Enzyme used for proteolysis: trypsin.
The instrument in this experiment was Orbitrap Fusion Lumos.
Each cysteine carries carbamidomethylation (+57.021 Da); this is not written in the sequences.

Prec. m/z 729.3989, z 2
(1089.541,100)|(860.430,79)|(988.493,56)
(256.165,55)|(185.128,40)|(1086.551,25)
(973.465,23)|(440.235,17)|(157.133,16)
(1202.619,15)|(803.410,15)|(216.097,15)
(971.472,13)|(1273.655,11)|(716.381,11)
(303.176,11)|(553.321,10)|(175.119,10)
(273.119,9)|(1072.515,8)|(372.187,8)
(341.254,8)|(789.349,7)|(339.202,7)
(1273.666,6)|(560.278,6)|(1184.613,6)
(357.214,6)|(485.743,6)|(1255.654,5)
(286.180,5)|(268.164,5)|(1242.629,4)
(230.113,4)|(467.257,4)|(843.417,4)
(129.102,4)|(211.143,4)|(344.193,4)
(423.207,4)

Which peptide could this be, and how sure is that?
LAALTQGSYLHQR, probability 0.99

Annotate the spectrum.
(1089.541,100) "y9"|(860.430,79) "y7"|(988.493,56) "y8"
(256.165,55) "b3"|(185.128,40) "b2"|(1086.551,25) "unknown"
(973.465,23) "unknown"|(440.235,17) "y3"|(157.133,16) "a2"
(1202.619,15) "y10"|(803.410,15) "y6"|(216.097,15) "unknown"
(971.472,13) "y8-NH3"|(1273.655,11) "unknown"|(716.381,11) "y5"
(303.176,11) "y2"|(553.321,10) "y4"|(175.119,10) "y1"
(273.119,9) "internal QGS"|(1072.515,8) "y9-NH3"|(372.187,8) "unknown"
(341.254,8) "unknown"|(789.349,7) "unknown"|(339.202,7) "unknown"
(1273.666,6) "y11"|(560.278,6) "unknown"|(1184.613,6) "y10-H2O"
(357.214,6) "internal AALT"|(485.743,6) "y8-H2O^2+"|(1255.654,5) "y11-H2O"
(286.180,5) "unknown"|(268.164,5) "unknown"|(1242.629,4) "unknown"
(230.113,4) "internal TQ"|(467.257,4) "unknown"|(843.417,4) "y7-NH3"
(129.102,4) "unknown"|(211.143,4) "unknown"|(344.193,4) "unknown"
(423.207,4) "y3-NH3"

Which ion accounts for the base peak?
m/z: 1089.541 | Ion: y9 | Description: the last 9 residues (TQGSYLHQR), charge 1+